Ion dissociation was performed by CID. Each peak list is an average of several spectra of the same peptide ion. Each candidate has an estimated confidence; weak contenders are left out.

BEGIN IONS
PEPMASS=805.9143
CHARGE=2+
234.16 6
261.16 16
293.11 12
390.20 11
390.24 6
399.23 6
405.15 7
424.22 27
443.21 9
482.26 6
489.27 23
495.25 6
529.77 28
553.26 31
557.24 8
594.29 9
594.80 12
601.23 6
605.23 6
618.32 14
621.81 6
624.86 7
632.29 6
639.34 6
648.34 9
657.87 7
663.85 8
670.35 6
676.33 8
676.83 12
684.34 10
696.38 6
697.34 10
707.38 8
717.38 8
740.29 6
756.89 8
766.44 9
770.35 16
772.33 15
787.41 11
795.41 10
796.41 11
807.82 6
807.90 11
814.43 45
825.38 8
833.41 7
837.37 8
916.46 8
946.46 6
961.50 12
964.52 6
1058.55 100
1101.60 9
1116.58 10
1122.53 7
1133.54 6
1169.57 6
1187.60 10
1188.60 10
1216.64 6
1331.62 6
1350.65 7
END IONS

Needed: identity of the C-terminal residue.
R, arginine.

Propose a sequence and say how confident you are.
FLYEPFPVESNLR
Posterior probability: 99%

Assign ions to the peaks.
y4 (489.27), y5 (618.32), y6 (717.38), y7 (814.43), y8 (961.50), y9 (1058.55), y9(2+) (529.77), y10 (1187.60), y10(2+) (594.29), y11 (1350.65), b2 (261.16), b3 (424.22), b4 (553.26), b9 (1122.53), y7-H2O (796.41), y10-H2O (1169.57), b5-H2O (632.29), internal YE (293.11), y10(2+)+i (594.80), y10+i (1188.60)

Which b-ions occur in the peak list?
b2, b3, b4 and b9.

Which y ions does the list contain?
y4, y5, y6, y7, y8, y9, y10 and y11.

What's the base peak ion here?
It is y9 at m/z 1058.55: the last 9 residues (PFPVESNLR), charge 1+.